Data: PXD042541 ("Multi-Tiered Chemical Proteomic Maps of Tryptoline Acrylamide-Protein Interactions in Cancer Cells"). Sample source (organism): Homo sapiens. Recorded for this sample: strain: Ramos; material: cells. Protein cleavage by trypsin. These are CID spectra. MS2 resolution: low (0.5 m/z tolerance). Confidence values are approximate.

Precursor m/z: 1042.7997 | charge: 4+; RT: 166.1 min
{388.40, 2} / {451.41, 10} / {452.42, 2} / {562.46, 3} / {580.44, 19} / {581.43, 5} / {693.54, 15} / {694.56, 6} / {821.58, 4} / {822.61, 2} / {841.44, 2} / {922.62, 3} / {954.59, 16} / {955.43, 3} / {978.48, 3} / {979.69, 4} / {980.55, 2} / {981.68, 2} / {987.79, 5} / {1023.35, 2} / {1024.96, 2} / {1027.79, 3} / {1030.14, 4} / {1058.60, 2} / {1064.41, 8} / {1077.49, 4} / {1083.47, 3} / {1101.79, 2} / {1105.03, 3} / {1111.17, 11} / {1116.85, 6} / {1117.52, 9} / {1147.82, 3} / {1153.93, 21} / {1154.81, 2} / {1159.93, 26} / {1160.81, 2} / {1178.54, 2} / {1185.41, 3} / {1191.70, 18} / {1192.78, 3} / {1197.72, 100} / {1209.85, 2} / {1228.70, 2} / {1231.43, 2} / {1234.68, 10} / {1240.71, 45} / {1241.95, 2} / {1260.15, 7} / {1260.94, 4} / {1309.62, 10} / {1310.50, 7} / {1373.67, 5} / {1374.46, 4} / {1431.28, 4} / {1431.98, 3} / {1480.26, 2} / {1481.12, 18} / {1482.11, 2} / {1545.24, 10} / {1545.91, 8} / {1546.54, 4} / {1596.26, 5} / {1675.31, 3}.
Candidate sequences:
#1 SASYK[TMTpro]PVFVTEITDDLHFYVQDVETGTQLEK[TMTpro] (99%)
Modified residues: a TMTpro tag on K5 and a TMTpro tag on K31 | Molecular formula: C177[13C]14H293N39[15N]4O60 | Calculated monoisotopic mass: 4167.1549 Da | Precursor error: +3.5 ppm | Share of listed intensity explained: 25% | Backbone bonds with an ion: 10 of 30 | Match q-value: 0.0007 | Protein: Staphylococcal nuclease domain-containing protein 1 (SND1, Q7KZF4) | Taxon: Homo sapiens | Residues the ladder does not order: S1-K5, P6-V20, Q21-D22, T25-G26
Annotation:
{388.40, 2} [n/a] / {451.41, 10} [y1] / {452.42, 2} [y1 iso1] / {562.46, 3} [y2-18] / {580.44, 19} [y2] / {581.43, 5} [y2 iso1] / {693.54, 15} [y3] / {694.56, 6} [y3 iso1] / {821.58, 4} [y4] / {822.61, 2} [y4 iso1] / {841.44, 2} [b5] / {922.62, 3} [y5] / {954.59, 16} [b22^3+] / {955.43, 3} [n/a] / {978.48, 3} [n/a] / {979.69, 4} [n/a] / {980.55, 2} [n/a] / {981.68, 2} [n/a] / {987.79, 5} [n/a] / {1023.35, 2} [n/a] / {1024.96, 2} [n/a] / {1027.79, 3} [n/a] / {1030.14, 4} [n/a] / {1058.60, 2} [n/a] / {1064.41, 8} [n/a] / {1077.49, 4} [n/a] / {1083.47, 3} [n/a] / {1101.79, 2} [n/a] / {1105.03, 3} [n/a] / {1111.17, 11} [n/a] / {1116.85, 6} [n/a] / {1117.52, 9} [n/a] / {1147.82, 3} [n/a] / {1153.93, 21} [n/a] / {1154.81, 2} [n/a] / {1159.93, 26} [n/a] / {1160.81, 2} [n/a] / {1178.54, 2} [n/a] / {1185.41, 3} [n/a] / {1191.70, 18} [y8-18] / {1192.78, 3} [n/a] / {1197.72, 100} [n/a] / {1209.85, 2} [y8] / {1228.70, 2} [n/a] / {1231.43, 2} [n/a] / {1234.68, 10} [n/a] / {1240.71, 45} [n/a] / {1241.95, 2} [n/a] / {1260.15, 7} [n/a] / {1260.94, 4} [n/a] / {1309.62, 10} [b20^2+] / {1310.50, 7} [n/a] / {1373.67, 5} [n/a] / {1374.46, 4} [n/a] / {1431.28, 4} [n/a] / {1431.98, 3} [n/a] / {1480.26, 2} [n/a] / {1481.12, 18} [n/a] / {1482.11, 2} [n/a] / {1545.24, 10} [b24^2+] / {1545.91, 8} [n/a] / {1546.54, 4} [n/a] / {1596.26, 5} [n/a] / {1675.31, 3} [n/a].